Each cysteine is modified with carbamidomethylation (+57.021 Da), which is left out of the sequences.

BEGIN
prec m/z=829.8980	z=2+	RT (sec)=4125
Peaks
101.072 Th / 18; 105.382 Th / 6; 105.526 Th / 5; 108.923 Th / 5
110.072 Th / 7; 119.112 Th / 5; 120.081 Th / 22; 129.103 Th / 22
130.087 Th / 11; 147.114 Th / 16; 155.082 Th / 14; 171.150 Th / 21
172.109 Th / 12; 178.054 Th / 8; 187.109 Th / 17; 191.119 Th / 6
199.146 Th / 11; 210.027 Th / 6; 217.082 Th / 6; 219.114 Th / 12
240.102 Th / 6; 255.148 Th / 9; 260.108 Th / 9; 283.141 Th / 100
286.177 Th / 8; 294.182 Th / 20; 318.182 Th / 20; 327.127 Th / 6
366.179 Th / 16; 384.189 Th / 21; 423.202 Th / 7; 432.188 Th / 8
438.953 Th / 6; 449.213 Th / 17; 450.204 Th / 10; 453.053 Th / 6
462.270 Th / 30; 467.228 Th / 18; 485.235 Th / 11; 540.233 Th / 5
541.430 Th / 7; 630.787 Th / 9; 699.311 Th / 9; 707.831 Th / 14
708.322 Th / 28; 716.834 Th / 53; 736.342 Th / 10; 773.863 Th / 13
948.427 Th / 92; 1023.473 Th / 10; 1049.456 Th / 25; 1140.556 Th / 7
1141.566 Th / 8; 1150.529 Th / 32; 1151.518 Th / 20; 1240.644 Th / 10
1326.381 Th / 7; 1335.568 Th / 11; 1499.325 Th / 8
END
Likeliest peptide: [Acetyl]-ALPGQTTPDNCPAFK [near certain, 99%]
Mods: acetylation on the N-terminus
Molecular formula: C72H111N19O24S
Calculated monoisotopic mass: 1657.7770 Da
Intensity explained: 58%
Cleavages seen: 8 of 14
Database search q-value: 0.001
Source protein: GTP-binding nuclear protein (MARPO_0055s0058, A0A2R6WVA3)
Residues: 2-16
Protein's organism: Marchantia polymorpha
Stretches of unproven order: A1-L2, P3-Q5, P8-D9, N10-C11, P12-A13
Peak assignments:
101.072,immonium Q
120.081,immonium F
129.103,y1-H2O
130.087,y1-NH3
147.114,y1
199.146,a2
283.141,int. PGQ
294.182,y2
384.189,int. PGQT
462.270,y4
485.235,int. PGQTT
630.787,y11-H2O++
707.831,y13-H2O++
708.322,y13-NH3++
716.834,y13++
736.342,y6
948.427,y8
1049.456,y9
1150.529,y10

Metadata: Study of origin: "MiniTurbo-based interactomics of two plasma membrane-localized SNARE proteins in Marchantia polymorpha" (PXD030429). The sample comes from Marchantia polymorpha. Streptavidin or Myc-Trap pulldown, on-bead trypsin digestion, stage-tip desalting; nanoLC C18 (EASY-nLC) coupled to Q Exactive (Plus), DDA Top10/Top15 HCD. The protease used was trypsin. Instrument used: Q Exactive. Fragmentation used: HCD.